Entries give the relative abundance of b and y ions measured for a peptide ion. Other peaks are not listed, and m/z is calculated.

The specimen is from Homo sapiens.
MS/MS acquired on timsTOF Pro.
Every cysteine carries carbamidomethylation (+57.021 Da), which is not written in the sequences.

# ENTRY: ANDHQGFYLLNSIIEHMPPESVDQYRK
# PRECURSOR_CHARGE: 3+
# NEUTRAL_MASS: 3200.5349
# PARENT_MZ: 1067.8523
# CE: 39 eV
m/z,rel. int.,Annotation
438.173,0.33,b4
523.738,0.67,b9^2
566.232,1.00,b5
594.336,0.14,y4
609.809,0.62,y10^2
770.322,0.58,b7
808.380,0.86,y13^2
926.952,0.61,b16^2
992.473,0.38,b17^2
1022.002,0.31,y17^2
1078.544,0.58,y18^2
1135.086,0.39,y19^2

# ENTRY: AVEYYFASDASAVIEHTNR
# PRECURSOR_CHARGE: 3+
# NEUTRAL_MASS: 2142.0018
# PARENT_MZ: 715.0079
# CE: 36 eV
m/z,rel. int.,Annotation
264.138,0.48,y4^2
300.155,0.64,b3
390.210,0.08,y3
434.735,0.47,y7^2
463.219,0.08,b4
470.254,0.37,y8^2
527.268,0.46,y4
549.289,0.41,y10^2
606.802,0.18,y11^2
650.318,0.53,y12^2
656.311,0.18,y5
685.837,0.63,y13^2
759.371,0.30,y14^2
769.395,1.00,y6
773.350,0.40,b6
840.902,0.08,y15^2
868.464,0.34,y7
877.407,0.31,b16^2
922.434,0.39,y16^2
931.420,0.31,b8
939.501,0.35,y8
986.955,0.54,y17^2
1026.533,0.18,y9
1097.570,0.37,y10
1212.597,0.08,y11
1299.629,0.08,y12
1370.666,0.08,y13

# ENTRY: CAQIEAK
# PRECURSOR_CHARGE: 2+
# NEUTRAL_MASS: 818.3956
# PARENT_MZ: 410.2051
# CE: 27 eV
m/z,rel. int.,Annotation
218.150,0.39,y2
347.193,0.83,y3
360.134,0.94,b3
460.277,1.00,y4
473.218,0.66,b4
588.335,0.53,y5
602.260,0.39,b5
659.372,0.95,y6

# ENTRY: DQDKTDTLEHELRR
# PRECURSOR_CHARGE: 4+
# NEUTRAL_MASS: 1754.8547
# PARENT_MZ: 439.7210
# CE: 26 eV
m/z,rel. int.,Annotation
355.706,0.42,y5^2
420.228,0.42,y6^2
476.770,0.55,y7^2
527.294,1.00,y8^2
584.807,0.41,y9^2
635.331,0.55,y10^2
710.406,0.09,y5

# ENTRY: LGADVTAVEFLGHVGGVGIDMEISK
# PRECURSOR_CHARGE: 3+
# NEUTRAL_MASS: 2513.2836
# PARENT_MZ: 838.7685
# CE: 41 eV
m/z,rel. int.,Annotation
234.145,0.67,y2
242.150,0.48,b3
347.229,0.43,y3
357.177,0.45,b4
456.245,0.64,b5
476.271,0.59,y4
557.293,0.21,b6
607.312,0.66,y5
628.330,0.81,b7
655.841,0.60,b13^2
671.345,0.61,y13^2
699.856,0.68,y14^2
705.375,0.45,b14^2
722.339,0.34,y6
727.398,0.43,b8
756.398,0.62,y15^2
829.932,0.50,y16^2
835.423,0.21,y7
856.441,0.62,b9
892.444,0.42,y8
894.453,0.42,y17^2
943.988,1.00,y18^2
954.497,0.79,b20^2
979.506,0.64,y19^2
991.513,0.23,y9
1030.030,0.92,y20^2
1048.534,0.21,y10
1079.564,0.54,y21^2
1105.556,0.11,y11
1137.078,0.48,y22^2
1172.596,0.12,y23^2
1173.615,0.48,b12
1201.107,0.55,y24^2
1204.624,0.58,y12
1398.705,0.24,y14

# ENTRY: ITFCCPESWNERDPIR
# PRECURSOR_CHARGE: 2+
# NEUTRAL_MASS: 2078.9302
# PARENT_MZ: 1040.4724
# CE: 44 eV
m/z,rel. int.,Annotation
385.256,1.00,y3
500.283,0.62,y4
656.384,0.38,y5
1172.581,0.41,y9
1695.689,0.61,b13

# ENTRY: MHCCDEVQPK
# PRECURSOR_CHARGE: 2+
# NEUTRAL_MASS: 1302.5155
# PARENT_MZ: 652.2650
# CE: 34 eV
m/z,rel. int.,Annotation
244.166,1.00,y2
269.107,0.65,b2
429.137,0.36,b3
471.293,0.26,y4
589.168,0.30,b4
600.335,0.12,y5
704.195,0.12,b5
715.362,0.56,y6
833.237,0.30,b6
875.393,0.26,y7
932.306,0.63,b7
1035.423,0.90,y8
1060.365,0.12,b8

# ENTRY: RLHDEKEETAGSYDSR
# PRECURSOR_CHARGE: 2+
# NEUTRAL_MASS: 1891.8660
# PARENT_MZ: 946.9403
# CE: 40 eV
m/z,rel. int.,Annotation
262.151,0.86,y2
270.192,1.00,b2
522.278,0.38,b4
908.458,0.65,b7
1371.602,0.61,y12

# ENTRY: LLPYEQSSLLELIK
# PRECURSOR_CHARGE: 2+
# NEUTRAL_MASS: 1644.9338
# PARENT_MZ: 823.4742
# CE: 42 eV
m/z,rel. int.,Annotation
260.197,0.16,y2
324.228,0.28,b3
373.281,0.35,y3
502.324,1.00,y4
615.408,0.27,y5
616.334,0.38,b5
728.492,0.13,y6
744.393,0.30,b6
815.524,0.39,y7
902.556,0.42,y8
918.457,0.27,b8
1030.614,0.19,y9
1159.657,0.22,y10
1273.667,0.15,b11
1322.720,0.29,y11
1386.751,0.15,b12
1419.773,0.13,y12

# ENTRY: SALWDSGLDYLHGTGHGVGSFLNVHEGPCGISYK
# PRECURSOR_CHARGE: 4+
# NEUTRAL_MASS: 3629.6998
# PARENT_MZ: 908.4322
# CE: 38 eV
m/z,rel. int.,Annotation
272.160,0.86,b3
310.176,0.61,y2
397.208,0.54,y3
458.240,0.51,b4
567.314,0.96,y5
573.267,0.91,b5
574.264,0.31,y10^2
660.299,0.62,b6
717.320,0.44,b7
737.361,0.30,y13^2
830.404,0.12,b8
854.412,0.58,y15^2
881.419,0.29,y8
882.922,0.17,y16^2
884.408,0.69,b17^2
932.457,0.12,y17^2
933.942,0.47,b18^2
945.431,1.00,b9
960.967,0.57,y18^2
1010.461,0.30,y9
1029.497,0.61,y19^2
1058.007,0.43,y20^2
1079.503,0.52,b21^2
1137.042,0.30,y22^2
1147.520,0.43,y10
1205.572,0.24,y23^2
1529.727,0.47,y29^2

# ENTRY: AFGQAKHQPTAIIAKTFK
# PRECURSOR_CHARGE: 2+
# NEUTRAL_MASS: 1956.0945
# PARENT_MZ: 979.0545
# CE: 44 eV
m/z,rel. int.,Annotation
395.229,0.79,y3
404.193,0.32,b4
475.230,0.79,b5
523.324,0.76,y4
594.361,0.29,y5
603.325,1.00,b6
707.445,0.76,y6
740.384,0.68,b7
868.442,0.29,b8
1089.667,0.29,y10
1137.580,0.29,b11
1434.785,0.74,b14

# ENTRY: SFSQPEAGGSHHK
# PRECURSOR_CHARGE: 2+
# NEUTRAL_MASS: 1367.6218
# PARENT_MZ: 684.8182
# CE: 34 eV
m/z,rel. int.,Annotation
235.108,0.55,b2
284.172,0.89,y2
421.231,0.86,y3
450.198,0.56,b4
547.251,0.29,b5
622.306,0.46,y6
676.294,0.49,b6
693.343,0.36,y7
747.331,0.26,b7
822.385,0.64,y8
919.438,1.00,y9
1134.529,0.26,y11
1222.524,0.38,b12

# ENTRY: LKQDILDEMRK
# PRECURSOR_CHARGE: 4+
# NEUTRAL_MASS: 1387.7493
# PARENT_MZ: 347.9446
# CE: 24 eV
m/z,rel. int.,Annotation
242.186,0.52,b2
282.152,0.52,y4^2
303.214,0.26,y2
370.245,1.00,b3
434.254,0.39,y3
485.272,0.38,b4
563.297,0.14,y4
678.324,0.59,y5

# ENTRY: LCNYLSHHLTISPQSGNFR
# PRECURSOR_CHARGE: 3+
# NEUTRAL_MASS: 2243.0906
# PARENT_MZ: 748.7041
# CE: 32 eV
m/z,rel. int.,Annotation
274.122,0.25,b2
388.165,0.33,b3
403.201,0.22,y7^2
446.717,0.40,y8^2
493.252,0.24,y4
503.259,0.33,y9^2
513.235,0.22,b8^2
551.228,0.42,b4
569.777,0.18,b9^2
580.284,0.32,y5
620.301,0.42,b10^2
664.312,0.31,b5
676.843,0.28,b11^2
678.855,0.27,y12^2
708.342,0.24,y6
720.359,0.43,b12^2
747.384,0.17,y13^2
751.344,0.05,b6
768.885,0.21,b13^2
790.900,0.33,y14^2
805.395,1.00,y7
847.442,0.33,y15^2
888.403,0.27,b7
892.427,0.49,y8
928.974,0.26,y16^2
985.995,0.46,y17^2
1005.511,0.26,y9
1025.462,0.20,b8
1066.010,0.41,y18^2
1106.559,0.05,y10
1138.546,0.11,b9
1219.643,0.32,y11
1352.678,0.10,b11
1439.710,0.31,b12